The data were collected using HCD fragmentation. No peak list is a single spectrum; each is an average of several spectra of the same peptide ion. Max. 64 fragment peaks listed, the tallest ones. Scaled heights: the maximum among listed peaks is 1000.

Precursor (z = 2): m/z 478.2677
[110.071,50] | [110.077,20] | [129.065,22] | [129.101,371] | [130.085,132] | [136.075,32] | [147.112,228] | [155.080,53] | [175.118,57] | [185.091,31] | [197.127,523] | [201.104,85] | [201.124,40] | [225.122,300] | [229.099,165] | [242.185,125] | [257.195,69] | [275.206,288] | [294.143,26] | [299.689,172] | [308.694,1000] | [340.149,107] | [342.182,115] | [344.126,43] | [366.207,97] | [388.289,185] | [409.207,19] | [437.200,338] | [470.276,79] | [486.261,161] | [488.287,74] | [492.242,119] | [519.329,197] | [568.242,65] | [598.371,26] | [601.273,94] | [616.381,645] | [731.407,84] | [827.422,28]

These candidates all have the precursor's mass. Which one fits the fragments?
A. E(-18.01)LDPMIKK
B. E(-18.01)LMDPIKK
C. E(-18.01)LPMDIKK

A, i.e. E(-18.01)LDPMIKK. Ion types: b and y; matched: 12 for A, 7 for B and 7 for C.

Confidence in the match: 99%
Peak annotations:
ion	m/z
y1-H2O	129.10
y1-NH3	130.09
y1	147.11
a2	197.13
internal PM-CO	201.10
b2	225.12
internal PM	229.10
internal IK	242.19
y2-H2O	257.20
y2	275.21
y5++	308.69
b3	340.15
internal PMI	342.18
internal DPM	344.13
y6++	366.21
y3	388.29
a4	409.21
b4	437.20
internal PMIK	470.28
y4	519.33
b5	568.24
y5	616.38
y6	731.41